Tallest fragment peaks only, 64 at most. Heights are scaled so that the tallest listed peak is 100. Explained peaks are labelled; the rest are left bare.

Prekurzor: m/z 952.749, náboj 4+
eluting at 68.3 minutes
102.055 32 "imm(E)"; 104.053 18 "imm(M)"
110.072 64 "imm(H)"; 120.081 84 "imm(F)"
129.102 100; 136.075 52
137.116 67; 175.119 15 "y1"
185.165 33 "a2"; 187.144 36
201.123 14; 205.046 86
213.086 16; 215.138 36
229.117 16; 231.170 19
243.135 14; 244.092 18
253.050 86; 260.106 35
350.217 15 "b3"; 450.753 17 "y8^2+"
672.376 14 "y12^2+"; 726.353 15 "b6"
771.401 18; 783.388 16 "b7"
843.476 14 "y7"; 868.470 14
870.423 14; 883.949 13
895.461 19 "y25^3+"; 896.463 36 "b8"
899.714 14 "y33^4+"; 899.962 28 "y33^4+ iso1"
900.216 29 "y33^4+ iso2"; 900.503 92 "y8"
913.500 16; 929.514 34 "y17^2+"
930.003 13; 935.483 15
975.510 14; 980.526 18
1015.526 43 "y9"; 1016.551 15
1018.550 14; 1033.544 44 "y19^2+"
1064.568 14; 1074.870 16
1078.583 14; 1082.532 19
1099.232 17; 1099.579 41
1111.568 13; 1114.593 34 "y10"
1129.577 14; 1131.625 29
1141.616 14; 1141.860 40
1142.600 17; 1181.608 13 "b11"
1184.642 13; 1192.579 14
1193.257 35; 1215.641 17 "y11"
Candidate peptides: {"VIHDNFGIVEGLM(+15.99)TTVHAITATQKTVDGPSGKLWR": 0.90}
Chemical formula: C169H271N47O51S
Backbone bonds with an ion: 16 of 34
From protein: Glyceraldehyde-3-phosphate dehydrogenase (GAPDH, P04406)
Organism: Homo sapiens
Measured neutral mass: 3806.967 Da

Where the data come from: The sample comes from Homo sapiens. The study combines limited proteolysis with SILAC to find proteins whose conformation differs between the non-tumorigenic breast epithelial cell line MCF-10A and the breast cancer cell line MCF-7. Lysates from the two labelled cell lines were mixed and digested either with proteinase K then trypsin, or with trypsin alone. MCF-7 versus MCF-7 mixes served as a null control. Proteolytic enzyme: trypsin. Fragment ions were generated by HCD.